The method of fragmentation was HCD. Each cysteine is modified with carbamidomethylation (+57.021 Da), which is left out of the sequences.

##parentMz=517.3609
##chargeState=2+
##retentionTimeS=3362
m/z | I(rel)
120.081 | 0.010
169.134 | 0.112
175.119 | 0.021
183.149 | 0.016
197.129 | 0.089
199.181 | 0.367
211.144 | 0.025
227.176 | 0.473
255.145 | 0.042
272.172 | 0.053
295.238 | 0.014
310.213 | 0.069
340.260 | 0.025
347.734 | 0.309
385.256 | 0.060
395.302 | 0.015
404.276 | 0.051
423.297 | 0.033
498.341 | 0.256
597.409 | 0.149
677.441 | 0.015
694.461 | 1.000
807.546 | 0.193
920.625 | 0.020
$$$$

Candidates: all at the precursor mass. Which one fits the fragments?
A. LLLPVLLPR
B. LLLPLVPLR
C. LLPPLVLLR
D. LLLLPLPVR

A.

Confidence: 0.99
Fragment assignments: 175.119 -> y1, 272.172 -> y2, 385.256 -> y3, 498.341 -> y4, 597.409 -> y5, 694.461 -> y6, 347.734 -> y6++, 807.546 -> y7, 404.276 -> y7++, 920.625 -> y8, 227.176 -> b2, 340.260 -> b3, 255.145 -> y2-NH3, 677.441 -> y6-NH3, 199.181 -> a2, 169.134 -> PV-CO internal, 183.149 -> LP-CO internal, 197.129 -> PV internal, 211.144 -> LP internal, 310.213 -> LPV internal, 423.297 -> LLPV internal